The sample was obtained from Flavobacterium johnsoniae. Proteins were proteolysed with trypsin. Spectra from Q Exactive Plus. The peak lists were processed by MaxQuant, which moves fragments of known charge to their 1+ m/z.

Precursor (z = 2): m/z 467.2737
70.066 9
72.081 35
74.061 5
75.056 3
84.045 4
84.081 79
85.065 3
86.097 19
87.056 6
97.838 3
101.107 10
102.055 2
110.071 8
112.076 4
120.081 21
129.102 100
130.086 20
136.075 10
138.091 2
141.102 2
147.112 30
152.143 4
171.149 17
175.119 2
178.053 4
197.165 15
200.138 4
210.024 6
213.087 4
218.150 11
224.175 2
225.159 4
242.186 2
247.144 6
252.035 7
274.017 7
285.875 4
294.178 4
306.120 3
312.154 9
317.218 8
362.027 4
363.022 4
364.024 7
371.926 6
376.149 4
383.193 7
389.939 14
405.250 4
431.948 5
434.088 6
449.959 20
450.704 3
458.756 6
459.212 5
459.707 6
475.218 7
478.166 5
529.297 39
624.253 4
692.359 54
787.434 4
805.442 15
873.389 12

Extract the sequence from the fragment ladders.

The precursor ion (m/z 467.2737, charge 2+) has a neutral mass of 932.533 Da.

We read the y series from the C-terminus, starting from water plus a proton (19.018):
y1 147.112: +128.094 = K
y2 218.150: +71.038 = A
y3 317.218: +99.068 = V
y5 529.297: +212.079 = a gap (could be D + P, in either order)
y6 692.359: +163.062 = Y
y7 805.442: +113.083 = L/I
Difference between MH+ and the last y ion: 128.10 = K

b series, N-terminal residue first, counted from a proton (1.007):
b2 242.186: +241.179 = a gap (could be K + L/I, in either order)
b3 405.250: +163.064 = Y
b 787.434: +382.184 = a gap (residues unknown)
MH+ - H2O - last b ion: 128.10 = K

The steps fix KLY[212.079]VAK, where a mass stands for residues that they leave open. Each L may be isoleucine.

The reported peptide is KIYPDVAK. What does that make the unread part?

212.079 Da is PD, whose residues add up to 212.080.
Its calculated mass is 932.533 Da, and the precursor gives 932.533.

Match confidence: 99%
Assigned peaks: 129.10 (y1-H2O); 84.08 (imm(K-NH3)); 692.36 (y6); 529.30 (y5); 72.08 (imm(V)); 147.11 (y1); 130.09 (y1-NH3); 86.10 (imm(L/I)); 805.44 (y7); 218.15 (y2); 136.08 (imm(Y)); 101.11 (a1); 70.07 (imm(P)); 312.15 (int. PDV); 317.22 (y3); 383.19 (int. PDVA); 475.22 (int. YPDV); 458.76 (p-NH3 2+); 405.25 (b3); 200.14 (y2-H2O); 225.16 (b2-NH3); 376.15 (int. YPD); 787.43 (b7); 224.18 (b2-H2O); 242.19 (b2)